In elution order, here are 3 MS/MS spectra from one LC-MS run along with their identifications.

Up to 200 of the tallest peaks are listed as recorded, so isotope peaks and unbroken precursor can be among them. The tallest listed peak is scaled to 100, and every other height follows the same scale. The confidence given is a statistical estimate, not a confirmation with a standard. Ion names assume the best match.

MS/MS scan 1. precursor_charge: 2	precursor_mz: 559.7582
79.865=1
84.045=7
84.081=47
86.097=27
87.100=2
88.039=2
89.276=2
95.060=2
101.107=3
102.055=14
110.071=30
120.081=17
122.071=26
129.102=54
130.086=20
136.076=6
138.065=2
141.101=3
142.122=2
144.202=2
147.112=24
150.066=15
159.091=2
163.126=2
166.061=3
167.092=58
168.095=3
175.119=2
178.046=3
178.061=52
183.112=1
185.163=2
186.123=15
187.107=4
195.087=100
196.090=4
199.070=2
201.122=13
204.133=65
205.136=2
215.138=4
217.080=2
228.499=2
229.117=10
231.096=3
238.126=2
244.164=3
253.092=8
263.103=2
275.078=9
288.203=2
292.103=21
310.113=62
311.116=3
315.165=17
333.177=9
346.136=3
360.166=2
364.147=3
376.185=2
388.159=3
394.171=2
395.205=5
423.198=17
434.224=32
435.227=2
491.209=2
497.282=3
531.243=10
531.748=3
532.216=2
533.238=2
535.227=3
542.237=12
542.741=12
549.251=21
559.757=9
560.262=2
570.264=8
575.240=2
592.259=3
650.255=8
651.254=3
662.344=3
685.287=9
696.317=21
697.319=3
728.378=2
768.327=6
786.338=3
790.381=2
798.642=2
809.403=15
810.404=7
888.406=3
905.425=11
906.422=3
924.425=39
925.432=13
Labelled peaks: 147.112 y1+ +K, 204.133 y2+ +G, 333.177 y3+ +E, 434.224 y4+ +T, 549.251 y5+ +D, 696.317 y6+ +F, 809.403 y7+ +L, 924.425 y8+ +D, 531.243 y9++ +H, 195.087 b2+ +GH, 310.113 b3+ +D, 423.198 b4+ +L, 570.264 b5+ +F, 685.287 b6+ +D, 786.338 b7+ +T, 129.102 y1-H2O+, 130.086 y1-NH3+, 186.123 y2-H2O+, 187.107 y2-NH3+, 315.165 y3-H2O+, 532.216 y5-NH3+, 292.103 b3-H2O+, 768.327 b7-H2O+, 167.092 a2+, 395.205 a4+, 559.757 prec++, 199.070 internal DT-H2O, 201.122 internal DL-CO, 217.080 internal DT, 229.117 internal DL, 231.096 internal TE, 253.092 internal HD, 263.103 internal FD, 346.136 internal FDT-H2O, 364.147 internal FDT, 376.185 internal DLF, 491.209 internal DLFD, 84.045 imm(E-H2O), 84.081 imm(K-NH3), 86.097 imm(L/I), 88.039 imm(D), 101.107 imm(K), 102.055 imm(E), 110.071 imm(H), 120.081 imm(F), 87.100 imm(L/I) M+1, 168.095 a2+ M+1, 196.090 b2+ M+1, 205.136 y2+ M+1, 311.116 b3+ M+1, 435.227 y4+ M+1, 531.748 y9++ M+1, 560.262 prec++ M+1, 697.319 y6+ M+1, 810.404 y7+ M+1, 925.432 y8+ M+1
Ranked matches: {"GHDLFDTEGK": 0.99}
Precursor neutral mass: 1117.502 Da; Residues the ladder does not order: none

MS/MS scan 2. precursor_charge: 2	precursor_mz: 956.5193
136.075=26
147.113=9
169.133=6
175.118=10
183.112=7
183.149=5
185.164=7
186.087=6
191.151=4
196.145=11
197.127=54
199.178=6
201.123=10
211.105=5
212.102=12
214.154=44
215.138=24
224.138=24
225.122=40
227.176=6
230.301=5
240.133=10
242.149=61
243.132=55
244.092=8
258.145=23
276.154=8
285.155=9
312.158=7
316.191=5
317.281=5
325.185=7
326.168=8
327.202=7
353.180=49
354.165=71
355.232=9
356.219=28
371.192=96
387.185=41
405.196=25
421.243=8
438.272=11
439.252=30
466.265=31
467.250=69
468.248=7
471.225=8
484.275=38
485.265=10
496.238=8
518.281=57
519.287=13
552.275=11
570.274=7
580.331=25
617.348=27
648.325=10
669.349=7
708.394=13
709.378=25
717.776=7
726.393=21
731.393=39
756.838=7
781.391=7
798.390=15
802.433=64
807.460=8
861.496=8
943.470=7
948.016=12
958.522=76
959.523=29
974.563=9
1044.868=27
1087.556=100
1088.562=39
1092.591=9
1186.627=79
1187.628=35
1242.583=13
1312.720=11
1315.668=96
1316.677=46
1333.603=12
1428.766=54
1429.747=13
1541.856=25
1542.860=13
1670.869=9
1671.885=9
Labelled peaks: 147.113 y1+ +K, 276.154 y2+ +E, 405.196 y3+ +E, 518.281 y4+ +I, 617.348 y5+ +V, 731.393 y6+ +N, 802.433 y7+ +A, 958.522 y9+ +GV, 1087.556 y10+ +E, 1186.627 y11+ +V, 1315.668 y12+ +E, 1428.766 y13+ +L, 1541.856 y14+ +L, 1670.869 y15+ +E, 242.149 b2+ +QL, 371.192 b3+ +E, 484.275 b4+ +L, 726.393 b6+ +LE, 258.145 y2-H2O+, 387.185 y3-H2O+, 224.138 b2-H2O+, 225.122 b2-NH3+, 353.180 b3-H2O+, 354.165 b3-NH3+, 466.265 b4-H2O+, 467.250 b4-NH3+, 580.331 b5-NH3+, 708.394 b6-H2O+, 709.378 b6-NH3+, 807.460 b7-H2O+, 1092.591 b10-H2O+, 214.154 a2+, 186.087 internal AN, 199.178 internal LL-CO, 215.138 internal LE-CO, 227.176 internal LL, 243.132 internal LE, 285.155 internal VAN, 327.202 internal NVI, 356.219 internal LEL, 519.287 y4+ M+1, 959.523 y9+ M+1, 1088.562 y10+ M+1, 1187.628 y11+ M+1, 1316.677 y12+ M+1, 1542.860 y14+ M+1, 1671.885 y15+ M+1
Ranked matches: {"QLELLEVEGVANVIEEK": 0.99}
Precursor neutral mass: 1911.024 Da; Residues the ladder does not order: Q1-L2, G9-V10

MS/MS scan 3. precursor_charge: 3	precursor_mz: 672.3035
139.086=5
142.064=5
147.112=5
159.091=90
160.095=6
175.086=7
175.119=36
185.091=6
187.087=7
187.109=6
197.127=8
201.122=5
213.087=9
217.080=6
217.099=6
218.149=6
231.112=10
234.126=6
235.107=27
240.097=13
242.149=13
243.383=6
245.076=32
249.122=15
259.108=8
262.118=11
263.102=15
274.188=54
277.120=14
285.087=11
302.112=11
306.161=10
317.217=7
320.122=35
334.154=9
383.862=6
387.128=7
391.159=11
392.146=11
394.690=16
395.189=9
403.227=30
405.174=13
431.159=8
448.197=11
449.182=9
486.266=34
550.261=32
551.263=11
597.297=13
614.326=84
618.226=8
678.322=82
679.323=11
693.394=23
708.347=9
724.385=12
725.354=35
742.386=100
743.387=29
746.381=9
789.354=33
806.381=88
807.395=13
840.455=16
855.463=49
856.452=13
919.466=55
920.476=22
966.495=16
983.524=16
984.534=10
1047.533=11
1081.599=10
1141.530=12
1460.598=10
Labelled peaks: 175.119 y1+ +R, 274.188 y2+ +V, 403.227 y3+ +E, 550.261 y4+ +M[Oxidation], 678.322 y5+ +Q, 806.381 y6+ +Q, 919.466 y7+ +L, 1047.533 y8+ +Q, 262.118 b3+ +GGF, 448.197 b4+ +W, 486.266 y4-CH4SO+, 614.326 y5-CH4SO+, 742.386 y6-CH4SO+, 789.354 y6-NH3+, 394.690 y6-H2O++, 855.463 y7-CH4SO+, 983.524 y8-CH4SO+, 234.126 a3+, 392.146 internal DEF, 405.174 internal FEQ, 449.182 internal FWD, 159.091 imm(W), 160.095 imm(W) M+1, 395.189 y6-H2O++ M+1, 551.263 y4+ M+1, 679.323 y5+ M+1, 743.387 y6-CH4SO+ M+1, 920.476 y7+ M+1, 984.534 y8-CH4SO+ M+1
Ranked matches: {"GGFWDEFEQLQQM[Oxidation]EVR": 0.99}
Precursor neutral mass: 2013.889 Da; Residues the ladder does not order: G1-F3, D5-E8

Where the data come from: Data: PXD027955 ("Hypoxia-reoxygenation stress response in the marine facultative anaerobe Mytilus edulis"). The specimen is from Mytilus edulis. Digestive gland mitochondria; Pro-Q Diamond phosphoprotein enrichment; short SDS-PAGE, in-gel reduction, alkylation, trypsin digestion, StageTip cleanup; nano-LC reversed phase ESI-MS/MS on Q Exactive Plus, label-free. Recorded for this sample: material: digestive gland mitochondria; extract: phosphoprotein enrichment; treatment: hypoxia-reoxygenation (10 min anoxia, 15 min reoxygenation). enzyme=trypsin.